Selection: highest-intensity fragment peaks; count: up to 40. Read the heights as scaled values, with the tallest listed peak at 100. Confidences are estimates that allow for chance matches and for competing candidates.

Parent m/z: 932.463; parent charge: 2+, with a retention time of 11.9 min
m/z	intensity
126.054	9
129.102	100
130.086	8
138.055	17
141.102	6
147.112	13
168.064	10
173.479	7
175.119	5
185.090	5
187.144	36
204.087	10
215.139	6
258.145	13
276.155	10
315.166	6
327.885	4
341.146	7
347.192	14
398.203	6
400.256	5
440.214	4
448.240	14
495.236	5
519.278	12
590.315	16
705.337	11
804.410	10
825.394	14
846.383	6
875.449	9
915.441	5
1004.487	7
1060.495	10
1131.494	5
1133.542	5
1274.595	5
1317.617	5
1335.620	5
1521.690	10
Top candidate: TLKGETTT(fo)EAVDAATAEK
Posterior probability: 0.70
Alternatives: TLKGETT(fo)TEAVDAATAEK, 0.10; TLKGET(fo)TTEAVDAATAEK, 0.10
Species: Streptococcus sp.
Measured neutral mass: 1862.911 Da
Annotation (first sequence): {"y1-H2O": 129.102, "y1-NH3": 130.086, "y1": 147.112, "a2": 187.144, "b2": 215.139, "y2-H2O": 258.145, "y2": 276.155, "KGE internal": 315.166, "y3": 347.192, "b4": 400.256, "y4": 448.240, "b9++": 495.236, "y5": 519.278, "y6": 590.315, "y7": 705.337, "y8": 804.410, "y16++": 825.394, "y9": 875.449, "y10": 1004.487, "y11": 1133.542, "b12": 1274.595, "y13-H2O": 1317.617, "y13": 1335.620, "y15": 1521.690}

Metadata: This sample is of Homo sapiens origin. Sample conditions: strain: MCF-7; material: cells; health: breast cancer cell line; extract: anti-Flag affinity purification. Proteolytic enzyme: trypsin. Acquired on Q Exactive with HCD.